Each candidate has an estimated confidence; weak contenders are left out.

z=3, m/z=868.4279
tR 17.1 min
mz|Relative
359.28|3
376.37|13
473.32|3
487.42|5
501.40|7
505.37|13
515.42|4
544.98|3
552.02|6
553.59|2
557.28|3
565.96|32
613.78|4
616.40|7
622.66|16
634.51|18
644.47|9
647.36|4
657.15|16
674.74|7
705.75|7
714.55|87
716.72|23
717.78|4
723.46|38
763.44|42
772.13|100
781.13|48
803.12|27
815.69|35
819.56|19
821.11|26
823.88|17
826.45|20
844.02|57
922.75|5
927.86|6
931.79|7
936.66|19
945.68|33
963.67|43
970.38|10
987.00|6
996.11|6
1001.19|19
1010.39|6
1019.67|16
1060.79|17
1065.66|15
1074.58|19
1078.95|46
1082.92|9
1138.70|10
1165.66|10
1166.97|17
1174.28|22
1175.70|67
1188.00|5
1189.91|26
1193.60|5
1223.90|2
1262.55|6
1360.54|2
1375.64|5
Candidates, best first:
- [TMT6plex]-EREK[TMT6plex]EIS[Phospho]DDEAEEEK[TMT6plex] (99%)
Mods: a TMT 6/10/11-plex tag on the N-terminus, a TMT 6/10/11-plex tag on K4, phosphorylation on S7 and a TMT 6/10/11-plex tag on K15; Chemical formula: C97[13C]12H179N23[15N]3O44P; Cleavages seen: 11 of 14; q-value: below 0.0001; Taxon: Homo sapiens; Measured neutral mass: 2602.262 Da
Fragment matches: 376.37 = y1, 501.40 = b4^2, 505.37 = y2, 515.42 = b2, 565.96 = b5^2, 622.66 = b6^2, 634.51 = y3, 644.47 = b3, 657.15 = b7-H3PO4^2, 714.55 = b8-H3PO4^2, 763.44 = y4, 772.13 = b9-H3PO4^2, 821.11 = b9^2, 931.79 = y12-H3PO4^2, 936.66 = b12-H3PO4^2, 963.67 = y6, 996.11 = y13-H3PO4^2, 1001.19 = b13-H3PO4^2, 1065.66 = b14-H3PO4^2, 1193.60 = y8, 1262.55 = y9-H3PO4, 1360.54 = y9, 1375.64 = y10-H3PO4

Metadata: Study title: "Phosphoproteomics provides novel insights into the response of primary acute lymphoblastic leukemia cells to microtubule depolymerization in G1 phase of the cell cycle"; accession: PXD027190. Biological source: Homo sapiens. Conditions of this sample: strain: ALL-5 primary acute lymphoblastic leukemia cells; material: cells (G1 phase, elutriated); health: acute lymphoblastic leukemia; medium: Iscove's Modified Dulbecco's Medium with supplements; extract: phosphopeptide enriched (TiO2 and Fe-NTA). The peptides come from proteins digested with trypsin. The instrument used was Orbitrap Fusion Lumos. Low-resolution MS/MS; allow 0.5 m/z on fragment masses.